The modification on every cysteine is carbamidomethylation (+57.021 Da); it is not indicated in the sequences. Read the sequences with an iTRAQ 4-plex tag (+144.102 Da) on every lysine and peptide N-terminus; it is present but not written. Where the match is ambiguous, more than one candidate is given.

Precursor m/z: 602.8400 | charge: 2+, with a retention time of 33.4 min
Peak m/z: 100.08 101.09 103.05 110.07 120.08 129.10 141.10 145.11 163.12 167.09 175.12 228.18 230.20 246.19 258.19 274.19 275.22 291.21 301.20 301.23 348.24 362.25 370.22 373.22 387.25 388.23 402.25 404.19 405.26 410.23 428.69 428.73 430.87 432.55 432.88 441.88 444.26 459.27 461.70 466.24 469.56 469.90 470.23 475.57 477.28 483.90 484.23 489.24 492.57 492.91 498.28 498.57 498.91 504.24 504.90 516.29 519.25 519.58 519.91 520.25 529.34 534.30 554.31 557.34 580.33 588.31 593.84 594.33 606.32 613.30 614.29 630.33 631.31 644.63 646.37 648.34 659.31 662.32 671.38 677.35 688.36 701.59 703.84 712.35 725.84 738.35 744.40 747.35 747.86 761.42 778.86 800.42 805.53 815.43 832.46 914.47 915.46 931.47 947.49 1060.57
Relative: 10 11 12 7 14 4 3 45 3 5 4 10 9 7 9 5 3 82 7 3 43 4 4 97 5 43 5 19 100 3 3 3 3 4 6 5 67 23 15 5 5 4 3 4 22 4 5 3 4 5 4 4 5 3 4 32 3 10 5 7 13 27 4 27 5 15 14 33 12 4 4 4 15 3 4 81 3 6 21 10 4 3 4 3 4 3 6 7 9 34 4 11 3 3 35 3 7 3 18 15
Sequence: IDALNENK - confident, 99%
Modifications: only the fixed ones; Precursor error: -4.0 ppm; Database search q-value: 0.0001; From protein: Beta-lactoglobulin (LGB, P02754); Position in protein: 100-107; Species: Bos taurus; Stretches of unproven order: none
Fragment annotation:
* 291.21 = y1
* 405.26 = y2
* 534.30 = y3
* 648.34 = y4
* 761.42 = y5
* 832.46 = y6
* 947.49 = y7
* 258.19 = b1
* 373.22 = b2
* 444.26 = b3
* 557.34 = b4
* 671.38 = b5
* 800.42 = b6
* 914.47 = b7
* 274.19 = y1-NH3
* 387.25 = y2-H2O
* 388.23 = y2-NH3
* 516.29 = y3-H2O
* 630.33 = y4-H2O
* 631.31 = y4-NH3
* 744.40 = y5-NH3
* 815.43 = y6-NH3
* 230.20 = a1
* 529.34 = a4
* 593.84 = parent-H2O++
* 594.33 = parent-NH3++

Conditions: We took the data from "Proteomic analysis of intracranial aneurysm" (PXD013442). Sample from Homo sapiens. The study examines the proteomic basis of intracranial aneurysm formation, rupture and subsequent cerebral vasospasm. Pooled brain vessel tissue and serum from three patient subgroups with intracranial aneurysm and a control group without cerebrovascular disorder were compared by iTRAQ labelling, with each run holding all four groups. Conditions of this sample: material: brain vessel tissue; groups in itraq mix: control and three intracranial aneurysm subgroups (pooled). Protein digestion was performed with trypsin. These are HCD spectra acquired on LTQ Orbitrap.